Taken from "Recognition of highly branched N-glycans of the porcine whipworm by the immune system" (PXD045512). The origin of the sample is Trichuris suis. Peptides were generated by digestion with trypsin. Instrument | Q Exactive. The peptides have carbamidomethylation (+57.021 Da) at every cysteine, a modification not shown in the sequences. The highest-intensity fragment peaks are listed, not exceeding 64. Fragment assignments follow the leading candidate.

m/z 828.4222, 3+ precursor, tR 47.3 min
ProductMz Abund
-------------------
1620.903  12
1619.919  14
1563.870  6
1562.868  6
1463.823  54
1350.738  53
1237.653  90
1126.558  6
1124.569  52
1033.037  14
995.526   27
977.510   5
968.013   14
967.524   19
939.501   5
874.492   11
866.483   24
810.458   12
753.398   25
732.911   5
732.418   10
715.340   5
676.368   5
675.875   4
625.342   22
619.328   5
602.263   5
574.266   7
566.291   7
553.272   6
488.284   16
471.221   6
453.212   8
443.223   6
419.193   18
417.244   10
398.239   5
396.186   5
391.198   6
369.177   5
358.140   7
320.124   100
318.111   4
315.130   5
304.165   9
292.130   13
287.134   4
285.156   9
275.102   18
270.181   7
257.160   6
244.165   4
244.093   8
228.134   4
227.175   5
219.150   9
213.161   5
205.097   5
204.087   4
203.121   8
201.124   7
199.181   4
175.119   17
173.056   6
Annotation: 175.119 y(1) +R, 304.165 y(2) +E, 417.244 y(3) +L, 488.284 y(4) +A, 625.342 y(5) +H, 753.398 y(6) +Q, 866.483 y(7) +L, 995.526 y(8) +E, 1124.569 y(9) +E, 1237.653 y(10) +L, 619.328 y(10)^2+, 1350.738 y(11) +I, 675.875 y(11)^2+, 1463.823 y(12) +L, 732.418 y(12)^2+, 1562.868 y(13) +V, 1619.919 y(14) +G, 810.458 y(14)^2+, 874.492 y(16)^2+ +GA, 967.524 y(18)^2+ +GE, 1033.037 y(19)^2+ +M, 173.056 b(2) +DG, 320.124 b(3) +F, 419.193 b(4) +V, 287.134 y(2)-NH3, 977.510 y(8)-H2O, 292.130 a(3), 391.198 a(4), 199.181 int. LI-CO, 205.097 int. GF, 213.161 int. VL, 227.175 int. LI, 228.134 int. AGV, 244.093 int. GEG, 270.181 int. GVL, 285.156 int. GAGV, 315.130 int. GEGA, 318.111 int. MGE, 1563.870 y(13) isotope
Potential peptides:
* DGFVMGEGAGVLILEELQHALER (confidence 99%)
PTMs: none
Calculated monoisotopic mass: 2482.2526 Da
Matched intensity: 80%
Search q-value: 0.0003
Protein: 3-oxoacyl-[acyl-carrier-protein] synthase (M513_12641, A0A085N3R4)
Location: 242-264
Taxon: Trichuris suis
Neutral mass: 2482.245 Da
Residues the ladder does not order: D1-G2, G6-E7, G8-A9